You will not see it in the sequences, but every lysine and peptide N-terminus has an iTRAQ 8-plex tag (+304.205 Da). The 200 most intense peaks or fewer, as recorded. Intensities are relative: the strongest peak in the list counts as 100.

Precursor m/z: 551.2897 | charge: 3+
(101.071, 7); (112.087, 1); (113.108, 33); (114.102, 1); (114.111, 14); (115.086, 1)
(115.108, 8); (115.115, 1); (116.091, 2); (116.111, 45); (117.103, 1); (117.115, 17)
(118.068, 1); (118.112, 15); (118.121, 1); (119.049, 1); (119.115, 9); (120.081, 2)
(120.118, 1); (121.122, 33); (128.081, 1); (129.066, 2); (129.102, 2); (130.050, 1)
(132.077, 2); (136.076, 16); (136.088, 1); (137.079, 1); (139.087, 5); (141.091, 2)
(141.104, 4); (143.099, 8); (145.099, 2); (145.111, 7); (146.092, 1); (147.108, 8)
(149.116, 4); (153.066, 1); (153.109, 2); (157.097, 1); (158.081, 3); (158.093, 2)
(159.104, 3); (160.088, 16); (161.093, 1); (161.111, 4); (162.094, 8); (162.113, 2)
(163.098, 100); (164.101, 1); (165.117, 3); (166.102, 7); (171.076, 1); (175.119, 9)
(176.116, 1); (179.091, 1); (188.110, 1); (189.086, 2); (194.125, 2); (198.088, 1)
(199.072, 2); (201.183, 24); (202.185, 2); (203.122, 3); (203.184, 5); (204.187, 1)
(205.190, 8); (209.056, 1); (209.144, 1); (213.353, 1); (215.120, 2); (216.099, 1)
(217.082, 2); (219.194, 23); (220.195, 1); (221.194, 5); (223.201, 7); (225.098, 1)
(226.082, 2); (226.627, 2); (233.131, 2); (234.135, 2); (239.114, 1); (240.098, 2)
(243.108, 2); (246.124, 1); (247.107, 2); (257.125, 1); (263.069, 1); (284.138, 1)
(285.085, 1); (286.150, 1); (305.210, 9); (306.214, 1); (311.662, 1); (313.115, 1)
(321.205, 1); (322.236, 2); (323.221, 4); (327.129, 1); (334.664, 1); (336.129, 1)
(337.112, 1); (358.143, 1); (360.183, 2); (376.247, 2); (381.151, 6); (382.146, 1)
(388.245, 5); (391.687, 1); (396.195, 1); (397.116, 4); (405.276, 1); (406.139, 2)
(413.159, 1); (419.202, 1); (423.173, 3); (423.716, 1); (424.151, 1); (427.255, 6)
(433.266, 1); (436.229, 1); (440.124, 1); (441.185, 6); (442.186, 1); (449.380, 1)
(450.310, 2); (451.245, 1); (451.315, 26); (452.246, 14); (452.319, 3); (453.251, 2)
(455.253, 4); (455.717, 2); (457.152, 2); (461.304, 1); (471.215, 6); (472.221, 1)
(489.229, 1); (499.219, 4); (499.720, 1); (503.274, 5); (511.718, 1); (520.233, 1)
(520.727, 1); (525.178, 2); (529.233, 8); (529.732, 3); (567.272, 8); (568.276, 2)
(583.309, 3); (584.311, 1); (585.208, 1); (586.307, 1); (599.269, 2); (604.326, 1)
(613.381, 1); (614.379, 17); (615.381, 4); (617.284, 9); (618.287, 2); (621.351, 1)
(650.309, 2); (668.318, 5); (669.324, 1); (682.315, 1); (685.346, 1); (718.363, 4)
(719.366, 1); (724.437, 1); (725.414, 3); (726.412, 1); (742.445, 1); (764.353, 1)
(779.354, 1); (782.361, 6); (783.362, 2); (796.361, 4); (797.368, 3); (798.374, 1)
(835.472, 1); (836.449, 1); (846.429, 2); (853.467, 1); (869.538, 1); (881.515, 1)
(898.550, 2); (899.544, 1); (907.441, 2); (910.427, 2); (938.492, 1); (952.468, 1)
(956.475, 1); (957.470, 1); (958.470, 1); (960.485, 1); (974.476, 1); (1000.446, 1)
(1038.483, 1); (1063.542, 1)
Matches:
* M[+15.9949]DTNQQYK: very high, 99%
Molecular formula: C56[13C]14H114N18[15N]2O23S
Backbone bonds with an ion: 7 of 7
Protein's organism: Acanthochromis polyacanthus
Residues the ladder does not order: none
Labelled peaks:
m/z 101.07: imm(Q)
m/z 113.11: reporter
m/z 114.10: reporter
m/z 114.11: reporter
m/z 115.11: reporter
m/z 115.12: reporter
m/z 116.11: reporter
m/z 117.10: reporter
m/z 117.12: reporter
m/z 118.11: reporter
m/z 118.12: reporter
m/z 119.12: reporter
m/z 120.12: reporter
m/z 121.12: reporter
m/z 136.08: imm(Y)
m/z 137.08: imm(Y) M+1
m/z 305.21: whole tag
m/z 306.21: whole tag M+1
m/z 451.32: y1+
m/z 452.25: b1+
m/z 452.32: y1+ M+1
m/z 453.25: b1+ M+1
m/z 503.27: b2-CH4SO+
m/z 567.27: b2+
m/z 568.28: b2+ M+1
m/z 604.33: b3-CH4SO+
m/z 614.38: y2+
m/z 615.38: y2+ M+1
m/z 650.31: b3-H2O+
m/z 668.32: b3+
m/z 669.32: b3+ M+1
m/z 718.36: b4-CH4SO+
m/z 719.37: b4-CH4SO+ M+1
m/z 725.41: y3-NH3+
m/z 726.41: y3-NH3+ M+1
m/z 764.35: b4-H2O+
m/z 782.36: b4+
m/z 783.36: b4+ M+1
m/z 853.47: y4-NH3+
m/z 910.43: b5+
m/z 974.48: b6-CH4SO+
m/z 1038.48: b6+

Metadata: The sample derives from Acanthochromis polyacanthus. Conditions of this sample: material: whole brain; time: juvenile, 5 weeks old; extract: protein, tryptic peptides, SCX fractionated; mixed channels: control and elevated CO2 (short-term, long-term, inter-generational) for sensitive and tolerant parental phenotypes. Protease used: trypsin. The experiment used Q Exactive HF as its mass spectrometer.